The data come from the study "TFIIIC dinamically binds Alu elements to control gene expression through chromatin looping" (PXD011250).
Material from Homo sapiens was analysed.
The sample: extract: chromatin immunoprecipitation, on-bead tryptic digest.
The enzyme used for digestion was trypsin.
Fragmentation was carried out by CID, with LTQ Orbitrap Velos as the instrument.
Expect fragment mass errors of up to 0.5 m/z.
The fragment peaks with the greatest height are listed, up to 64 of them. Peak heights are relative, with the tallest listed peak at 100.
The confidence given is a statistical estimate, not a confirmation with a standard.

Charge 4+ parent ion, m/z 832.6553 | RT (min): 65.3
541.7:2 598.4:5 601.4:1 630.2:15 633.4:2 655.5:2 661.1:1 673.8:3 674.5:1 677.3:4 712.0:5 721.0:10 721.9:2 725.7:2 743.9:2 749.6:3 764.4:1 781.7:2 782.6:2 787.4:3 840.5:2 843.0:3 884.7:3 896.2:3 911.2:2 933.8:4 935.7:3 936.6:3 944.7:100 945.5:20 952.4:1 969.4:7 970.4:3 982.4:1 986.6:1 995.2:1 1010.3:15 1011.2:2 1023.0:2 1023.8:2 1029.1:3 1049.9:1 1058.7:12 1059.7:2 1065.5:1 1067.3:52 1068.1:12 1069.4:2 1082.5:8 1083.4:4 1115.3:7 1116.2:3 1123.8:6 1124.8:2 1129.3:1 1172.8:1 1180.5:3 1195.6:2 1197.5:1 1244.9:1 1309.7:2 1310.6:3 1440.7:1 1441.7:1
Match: DQQSAFYEILNMPNLNEEQRN(+0.98)GFIQSLK, likely, 65%; alternatively DQQSAFYEILNMPN(+0.98)LNEEQRNGFIQSLK, unlikely, 10%; alternatively DQQSAFYEILNMPNLN(+0.98)EEQRNGFIQSLK, unlikely, 5%
Observed mass: 3326.592 Da
Fragment annotation for the leading candidate:
y(16)^2 944.7
y(18)^2 1067.3
y(16)^3 630.2
y(17)^2 1010.3
b(12)^2 721.0
b(9) 1082.5
b(8) 969.4
b(9) isotope 1083.4
b(6) 677.3
y(19)^3 749.6
b(8) isotope 970.4
y(15)^2 896.2
y(17)^3 673.8
b(7) 840.5
b(11) 1309.7